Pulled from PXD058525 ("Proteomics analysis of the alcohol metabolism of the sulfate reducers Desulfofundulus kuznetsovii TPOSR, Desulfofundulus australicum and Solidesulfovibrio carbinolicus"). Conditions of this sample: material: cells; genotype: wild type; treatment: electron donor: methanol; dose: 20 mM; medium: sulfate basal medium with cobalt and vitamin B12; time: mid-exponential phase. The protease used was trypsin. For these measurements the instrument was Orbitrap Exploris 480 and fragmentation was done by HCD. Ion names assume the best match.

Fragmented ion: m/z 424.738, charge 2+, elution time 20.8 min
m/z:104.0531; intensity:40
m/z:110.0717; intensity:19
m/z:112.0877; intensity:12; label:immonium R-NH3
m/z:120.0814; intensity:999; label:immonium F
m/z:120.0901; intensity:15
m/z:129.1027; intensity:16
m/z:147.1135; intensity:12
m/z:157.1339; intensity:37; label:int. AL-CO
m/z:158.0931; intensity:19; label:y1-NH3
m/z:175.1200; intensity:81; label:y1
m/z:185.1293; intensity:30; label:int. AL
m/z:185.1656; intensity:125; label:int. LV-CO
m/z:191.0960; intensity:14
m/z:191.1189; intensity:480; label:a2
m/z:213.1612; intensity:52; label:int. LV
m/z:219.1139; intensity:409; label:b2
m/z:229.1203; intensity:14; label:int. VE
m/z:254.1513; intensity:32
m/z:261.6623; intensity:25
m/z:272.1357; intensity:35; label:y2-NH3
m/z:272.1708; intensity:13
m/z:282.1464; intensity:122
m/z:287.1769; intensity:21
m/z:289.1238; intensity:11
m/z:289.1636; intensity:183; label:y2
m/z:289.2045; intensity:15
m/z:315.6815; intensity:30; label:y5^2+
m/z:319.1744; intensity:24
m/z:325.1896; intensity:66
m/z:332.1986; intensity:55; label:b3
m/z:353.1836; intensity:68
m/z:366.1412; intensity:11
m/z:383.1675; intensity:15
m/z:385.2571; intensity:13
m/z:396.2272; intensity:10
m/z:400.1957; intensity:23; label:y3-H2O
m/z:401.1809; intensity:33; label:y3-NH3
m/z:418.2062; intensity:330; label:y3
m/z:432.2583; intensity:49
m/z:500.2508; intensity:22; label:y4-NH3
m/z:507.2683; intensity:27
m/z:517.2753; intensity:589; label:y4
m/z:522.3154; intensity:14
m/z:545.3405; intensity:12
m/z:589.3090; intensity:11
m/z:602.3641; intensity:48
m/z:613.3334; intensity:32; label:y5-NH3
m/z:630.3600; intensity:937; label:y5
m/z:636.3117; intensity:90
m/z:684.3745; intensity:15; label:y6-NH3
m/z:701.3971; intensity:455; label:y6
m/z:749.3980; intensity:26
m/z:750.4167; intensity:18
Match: FALVENR (0.99)
Elemental formula: C38H61N11O11; Share of listed intensity explained: 85%; Bonds covered: 6 of 6; Source protein: Aminotransferase (C3Y92_13280, A0A4P6HN30); Position in protein: 368-374; Precursor neutral mass: 847.461 Da; Order not fixed by the main ion series: none